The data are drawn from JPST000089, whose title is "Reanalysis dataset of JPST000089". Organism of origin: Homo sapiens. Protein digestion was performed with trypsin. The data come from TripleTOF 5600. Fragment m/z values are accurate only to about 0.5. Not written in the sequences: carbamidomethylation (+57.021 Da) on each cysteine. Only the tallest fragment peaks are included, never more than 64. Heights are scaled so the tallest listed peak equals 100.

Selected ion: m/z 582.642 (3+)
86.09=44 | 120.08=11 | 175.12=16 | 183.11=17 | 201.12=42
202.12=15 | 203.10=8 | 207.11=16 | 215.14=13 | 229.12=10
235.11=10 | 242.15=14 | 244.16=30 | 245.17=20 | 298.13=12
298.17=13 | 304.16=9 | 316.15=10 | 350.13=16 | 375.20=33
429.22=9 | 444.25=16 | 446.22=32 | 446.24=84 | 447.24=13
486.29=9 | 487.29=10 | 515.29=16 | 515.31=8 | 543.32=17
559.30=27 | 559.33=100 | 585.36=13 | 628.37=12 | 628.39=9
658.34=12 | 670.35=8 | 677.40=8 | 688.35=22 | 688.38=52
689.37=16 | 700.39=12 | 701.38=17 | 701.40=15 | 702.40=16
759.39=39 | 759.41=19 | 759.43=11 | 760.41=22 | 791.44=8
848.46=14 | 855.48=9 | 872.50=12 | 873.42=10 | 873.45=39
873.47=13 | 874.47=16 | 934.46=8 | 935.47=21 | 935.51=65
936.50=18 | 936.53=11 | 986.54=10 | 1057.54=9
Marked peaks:
y1	175.12
y2	304.16
y3	375.20
y4	446.24
y5	559.33
y6	688.38
y8	873.45
b3	316.15
b4	444.25
b5	543.32
b6	658.34
b8	872.50
b10	1057.54
y4-NH3	429.22
y6-H2O	670.35
b3-H2O	298.17
a5	515.29
y7 or b7	759.39
y8-H2O or b8-NH3	855.48
y9 or b9	986.54
imm. L/I	86.09
y4 13C	447.24
y6 13C	689.37
Top candidate: TTLQVDTLNAELAAER via the M+1 peak
Probability correct: 90%
Next best: NNSIRRNNSSLM[Oxidation]VPK 5%
More than one sequence is compatible with the scan.
Formula: C73H125N21O28
Monoisotopic mass: 1743.9003 Da
Share of listed intensity explained: 46%
Precursor neutral mass: 1744.904 Da (M+1 peak)
Order not fixed by the main ion series: T1-L3, T7-L8, N9-A10